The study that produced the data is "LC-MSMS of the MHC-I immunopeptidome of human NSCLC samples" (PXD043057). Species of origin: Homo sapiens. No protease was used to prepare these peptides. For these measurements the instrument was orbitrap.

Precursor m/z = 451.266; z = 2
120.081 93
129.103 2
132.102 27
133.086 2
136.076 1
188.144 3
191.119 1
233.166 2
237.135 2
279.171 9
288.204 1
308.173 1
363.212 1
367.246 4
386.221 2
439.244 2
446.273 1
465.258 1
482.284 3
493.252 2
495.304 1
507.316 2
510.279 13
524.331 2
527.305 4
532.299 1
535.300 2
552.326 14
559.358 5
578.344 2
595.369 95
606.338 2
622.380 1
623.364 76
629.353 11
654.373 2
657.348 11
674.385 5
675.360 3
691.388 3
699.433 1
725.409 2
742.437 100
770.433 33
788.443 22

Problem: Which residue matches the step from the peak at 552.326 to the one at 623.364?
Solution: The difference is 71.038, which corresponds to alanine (A), residue mass 71.037.

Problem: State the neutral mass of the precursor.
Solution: Applying (m/z − 1.00728) × 2 yields 900.517 Da.

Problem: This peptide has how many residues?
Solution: It contains 9 residues.

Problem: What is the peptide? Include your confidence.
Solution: LPRAGGAFL, probability 99%

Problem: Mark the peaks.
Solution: 120.081 -> F immonium; 132.102 -> y1; 279.171 -> y2; 367.246 -> b3; 439.244 -> PRAGG internal; 495.304 -> b5; 510.279 -> PRAGGA internal; 524.331 -> a6; 535.300 -> b6-NH3; 552.326 -> b6; 595.369 -> a7; 606.338 -> b7-NH3; 623.364 -> b7; 691.388 -> y7; 742.437 -> a8; 770.433 -> b8; 788.443 -> y8

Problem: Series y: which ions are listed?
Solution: y1, y2, y7 and y8.

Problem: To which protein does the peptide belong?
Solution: Laminin subunit beta-3 (LAMB3, Q13751), residues 822 to 830.

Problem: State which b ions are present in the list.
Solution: b3, b5, b6, b7 and b8.